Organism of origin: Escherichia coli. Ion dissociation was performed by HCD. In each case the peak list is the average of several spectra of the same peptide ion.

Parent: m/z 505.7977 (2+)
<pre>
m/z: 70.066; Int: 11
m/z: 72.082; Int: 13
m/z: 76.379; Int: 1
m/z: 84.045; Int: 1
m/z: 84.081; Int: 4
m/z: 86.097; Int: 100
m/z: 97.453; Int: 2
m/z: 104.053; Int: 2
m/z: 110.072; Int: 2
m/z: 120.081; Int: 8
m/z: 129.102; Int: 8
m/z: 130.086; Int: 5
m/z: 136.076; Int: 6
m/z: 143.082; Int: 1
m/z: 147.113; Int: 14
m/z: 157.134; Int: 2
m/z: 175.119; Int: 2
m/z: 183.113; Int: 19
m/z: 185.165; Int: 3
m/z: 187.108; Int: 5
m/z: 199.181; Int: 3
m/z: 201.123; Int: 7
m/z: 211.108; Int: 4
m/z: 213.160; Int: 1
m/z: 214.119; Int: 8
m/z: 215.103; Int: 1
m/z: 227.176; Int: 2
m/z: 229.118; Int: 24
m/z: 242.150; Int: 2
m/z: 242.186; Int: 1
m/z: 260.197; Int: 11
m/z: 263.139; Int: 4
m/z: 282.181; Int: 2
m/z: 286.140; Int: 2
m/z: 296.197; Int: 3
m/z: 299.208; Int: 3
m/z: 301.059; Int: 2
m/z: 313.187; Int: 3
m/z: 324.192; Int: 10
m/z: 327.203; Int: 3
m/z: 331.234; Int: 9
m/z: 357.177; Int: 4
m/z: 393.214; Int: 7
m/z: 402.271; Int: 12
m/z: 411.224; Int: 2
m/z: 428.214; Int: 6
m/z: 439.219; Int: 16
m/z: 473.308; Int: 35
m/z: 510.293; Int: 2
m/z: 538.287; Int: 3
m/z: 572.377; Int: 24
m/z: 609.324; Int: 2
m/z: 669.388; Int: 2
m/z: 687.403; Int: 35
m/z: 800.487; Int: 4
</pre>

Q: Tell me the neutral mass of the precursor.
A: The calculation (m/z − 1.00728) × 2 returns 1009.581 Da.

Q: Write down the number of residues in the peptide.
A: A total of 10 residues.

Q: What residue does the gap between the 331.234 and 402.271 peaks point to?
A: Between the peaks lies a gap of 71.037, matching alanine (A), for which the residue mass is 71.037.

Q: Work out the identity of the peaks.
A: [(147.113, "y1 +K"), (260.197, "y2 +L"), (331.234, "y3 +A"), (402.271, "y4 +A"), (473.308, "y5 +A"), (572.377, "y6 +V"), (687.403, "y7 +D"), (800.487, "y8 +L"), (211.108, "b2 +Q[Gln->pyro-Glu]V"), (324.192, "b3 +L"), (439.219, "b4 +D"), (538.287, "b5 +V"), (609.324, "b6 +A"), (129.102, "y1-H2O"), (130.086, "y1-NH3"), (242.186, "y2-H2O"), (669.388, "y7-H2O"), (84.045, "a1"), (183.113, "a2"), (296.197, "a3"), (411.224, "a4"), (510.293, "a5"), (143.082, "int AA"), (185.165, "int VL-CO"), (187.108, "int DV-CO"), (201.123, "int LD-CO"), (213.160, "int VL"), (214.119, "int AAA"), (215.103, "int DV"), (229.118, "int LD"), (242.150, "int VAA"), (286.140, "int DVA"), (313.187, "int VAAA"), (327.203, "int AAAL"), (357.177, "int DVAA"), (72.082, "Imm-V"), (84.081, "Imm-K-NH3"), (86.097, "Imm-L/I")]

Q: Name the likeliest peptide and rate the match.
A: Q[Gln->pyro-Glu]VLDVAAALK
Match probability: 0.99